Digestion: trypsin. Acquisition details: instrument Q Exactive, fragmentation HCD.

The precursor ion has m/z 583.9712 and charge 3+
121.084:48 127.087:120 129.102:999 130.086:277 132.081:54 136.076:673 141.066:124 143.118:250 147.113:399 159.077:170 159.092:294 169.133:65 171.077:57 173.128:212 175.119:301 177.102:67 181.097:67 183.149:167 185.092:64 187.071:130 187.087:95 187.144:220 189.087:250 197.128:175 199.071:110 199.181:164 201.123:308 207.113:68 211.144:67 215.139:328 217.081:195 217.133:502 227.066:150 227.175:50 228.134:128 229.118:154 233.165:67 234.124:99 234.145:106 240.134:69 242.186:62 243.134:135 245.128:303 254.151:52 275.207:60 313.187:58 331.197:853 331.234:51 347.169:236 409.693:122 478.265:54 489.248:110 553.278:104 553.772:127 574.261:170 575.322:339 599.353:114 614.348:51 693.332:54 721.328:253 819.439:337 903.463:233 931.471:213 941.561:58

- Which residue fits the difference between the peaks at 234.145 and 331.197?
  A residue mass of 97.053, that of proline (P), matches the observed gap of 97.052.

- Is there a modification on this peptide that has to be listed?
  No modification to report.

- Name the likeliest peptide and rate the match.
  SESNRFPLPFPFPSK 99%

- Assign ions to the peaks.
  [(147.113, "y1"), (234.145, "y2"), (331.197, "y3"), (478.265, "y4"), (575.322, "y5"), (819.439, "y7"), (217.081, "b2"), (574.261, "b5"), (721.328, "b6"), (409.693, "b7++"), (931.471, "b8"), (129.102, "y1-H2O"), (130.086, "y1-NH3"), (313.187, "y3-H2O"), (199.071, "b2-H2O"), (189.087, "a2"), (693.332, "a6"), (903.463, "a8"), (489.248, "int. PFPF")]

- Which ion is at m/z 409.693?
  For m/z 409.693, the assignment is b7++: the first 7 residues (SESNRFP), charge 2+.

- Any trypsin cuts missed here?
  1; cleavage was missed after R5.